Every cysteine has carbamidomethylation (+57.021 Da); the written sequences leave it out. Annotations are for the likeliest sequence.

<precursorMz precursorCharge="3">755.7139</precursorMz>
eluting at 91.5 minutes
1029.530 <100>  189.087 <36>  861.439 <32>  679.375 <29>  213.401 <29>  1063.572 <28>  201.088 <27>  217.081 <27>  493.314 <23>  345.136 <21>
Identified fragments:
- y4, 493.314
- y6 +AD, 679.375
- y10, 1063.572
- b2 +SE, 217.081
- b3 +Q, 345.136
- a2, 189.087
- AE internal, 201.088
Likeliest peptide: SEQAEDISDKVLDGVADFAKK, 90%
Neutral mass: 2264.120 Da

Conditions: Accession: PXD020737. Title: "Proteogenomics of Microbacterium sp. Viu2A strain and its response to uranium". Organism(s): Microbacterium sp. Recorded for this sample: strain: Viu2A. Digestion: trypsin. Mass spectrometer: Q Exactive HF.